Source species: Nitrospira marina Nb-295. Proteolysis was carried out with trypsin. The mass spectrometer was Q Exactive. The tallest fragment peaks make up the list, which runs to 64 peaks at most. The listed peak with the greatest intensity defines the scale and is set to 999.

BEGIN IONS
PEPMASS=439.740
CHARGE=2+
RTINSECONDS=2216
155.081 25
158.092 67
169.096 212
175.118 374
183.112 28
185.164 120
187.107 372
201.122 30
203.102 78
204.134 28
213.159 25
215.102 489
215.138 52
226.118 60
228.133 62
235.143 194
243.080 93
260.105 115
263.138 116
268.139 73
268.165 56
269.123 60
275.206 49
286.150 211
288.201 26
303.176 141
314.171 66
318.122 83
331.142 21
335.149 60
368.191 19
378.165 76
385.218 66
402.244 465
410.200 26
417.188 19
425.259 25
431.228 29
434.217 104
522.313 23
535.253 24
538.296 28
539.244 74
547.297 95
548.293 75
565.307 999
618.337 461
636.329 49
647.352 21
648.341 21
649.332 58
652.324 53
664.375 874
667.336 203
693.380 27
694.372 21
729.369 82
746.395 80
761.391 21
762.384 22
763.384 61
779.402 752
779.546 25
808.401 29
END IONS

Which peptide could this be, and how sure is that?
  VDVYVQR (prob. 99%)

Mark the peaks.
y1-NH3+ (158.09) | y1+ (175.12) | a2+ (187.11) | b2+ (215.10) | VQ internal (228.13) | VY-CO internal (235.14) | VY internal (263.14) | y2-NH3+ (286.15) | y2+ (303.18) | b3+ (314.17) | DVY internal (378.17) | y3-NH3+ (385.22) | y3+ (402.24) | prec-NH3++ (431.23) | y4-H2O+ (547.30) | y4+ (565.31) | y5-NH3+ (647.35) | y5+ (664.38) | y6-H2O+ (761.39) | y6+ (779.40)

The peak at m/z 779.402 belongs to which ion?
It is y6+ at m/z 779.402: the last 6 residues (DVYVQR), charge 1+.

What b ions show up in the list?
b2 and b3.